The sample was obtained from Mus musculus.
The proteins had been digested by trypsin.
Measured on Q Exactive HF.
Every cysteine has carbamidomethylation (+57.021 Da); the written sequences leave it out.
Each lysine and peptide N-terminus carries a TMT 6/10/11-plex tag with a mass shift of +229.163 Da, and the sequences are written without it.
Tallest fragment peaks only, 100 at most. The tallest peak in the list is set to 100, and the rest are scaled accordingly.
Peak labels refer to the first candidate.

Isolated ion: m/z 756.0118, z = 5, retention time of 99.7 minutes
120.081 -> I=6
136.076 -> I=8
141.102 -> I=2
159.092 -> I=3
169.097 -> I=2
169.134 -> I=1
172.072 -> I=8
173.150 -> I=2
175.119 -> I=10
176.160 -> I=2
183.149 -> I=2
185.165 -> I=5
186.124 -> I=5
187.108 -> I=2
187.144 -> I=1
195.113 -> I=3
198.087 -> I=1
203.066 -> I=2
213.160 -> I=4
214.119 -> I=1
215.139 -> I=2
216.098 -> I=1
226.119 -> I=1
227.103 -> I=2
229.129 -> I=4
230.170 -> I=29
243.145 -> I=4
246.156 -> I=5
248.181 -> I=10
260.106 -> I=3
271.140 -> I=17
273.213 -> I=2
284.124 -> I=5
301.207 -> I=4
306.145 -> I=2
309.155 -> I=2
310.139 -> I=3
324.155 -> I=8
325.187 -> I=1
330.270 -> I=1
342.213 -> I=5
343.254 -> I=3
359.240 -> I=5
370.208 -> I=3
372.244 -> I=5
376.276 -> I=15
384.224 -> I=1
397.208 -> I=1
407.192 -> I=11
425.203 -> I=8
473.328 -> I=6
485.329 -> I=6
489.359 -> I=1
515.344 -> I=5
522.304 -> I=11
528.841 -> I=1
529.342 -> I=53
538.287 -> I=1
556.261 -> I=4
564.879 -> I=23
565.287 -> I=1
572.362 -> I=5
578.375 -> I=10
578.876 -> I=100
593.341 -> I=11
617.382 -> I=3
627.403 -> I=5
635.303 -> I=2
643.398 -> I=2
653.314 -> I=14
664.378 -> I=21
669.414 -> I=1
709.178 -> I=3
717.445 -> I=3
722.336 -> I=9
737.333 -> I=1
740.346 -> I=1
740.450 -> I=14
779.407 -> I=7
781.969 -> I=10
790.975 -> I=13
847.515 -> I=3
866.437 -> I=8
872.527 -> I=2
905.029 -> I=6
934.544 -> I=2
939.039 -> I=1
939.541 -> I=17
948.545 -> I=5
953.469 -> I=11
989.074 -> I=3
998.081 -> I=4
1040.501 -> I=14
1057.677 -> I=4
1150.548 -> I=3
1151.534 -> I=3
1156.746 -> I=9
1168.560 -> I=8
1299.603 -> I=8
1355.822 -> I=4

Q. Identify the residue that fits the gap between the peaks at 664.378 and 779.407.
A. Between the peaks lies a gap of 115.029, matching aspartate (D), for which the residue mass is 115.027.

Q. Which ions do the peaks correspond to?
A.
- immonium Y, 136.08
- int SV-H2O, 169.10
- int GN, 172.07
- y(1), 175.12
- int VI-CO, 185.17
- int NV-CO, 186.12
- int SV, 187.11
- int TI-CO, 187.14
- int PP, 195.11
- int QS-H2O, 198.09
- int DS, 203.07
- int VI, 213.16
- int NV, 214.12
- int TI, 215.14
- int QS, 216.10
- int PE, 227.10
- y(2)-NH3, 229.13
- whole tag, 230.17
- y(2), 246.16
- int MQ, 260.11
- int VGN, 271.14
- a(1), 273.21
- b(1), 301.21
- int AAY, 306.15
- int PPE, 324.16
- y(3)-NH3, 342.21
- y(3), 359.24
- int VGNV, 370.21
- b(2), 372.24
- int IVGN, 384.22
- int PPET, 425.20
- b(3), 485.33
- y(4), 522.30
- b(7)++, 529.34
- int PPETI, 538.29
- int PETID, 556.26
- b(4), 572.36
- b(8)++, 578.88
- y(5), 593.34
- b(9)++, 627.40
- b(5), 643.40
- int PPETID, 653.31
- y(6), 664.38
- b(11)++, 740.45
- y(7), 779.41
- b(12)-H2O++, 781.97
- b(12)++, 790.98
- b(13)++, 847.52
- y(8), 866.44
- b(14)++, 905.03
- b(15)-H2O++, 939.54
- b(15)++, 948.55
- y(9), 953.47
- b(16)-H2O++, 989.07
- b(16)++, 998.08
- y(10), 1040.50
- b(7), 1057.68
- y(11)-H2O, 1150.55
- y(11)-NH3, 1151.53
- b(8), 1156.75
- y(11), 1168.56
- y(12), 1299.60

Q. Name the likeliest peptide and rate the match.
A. AALSAGKVPPETIDSVIVGNVMQSSSDAAYLAR
Est. probability: 99%
Runners-up: none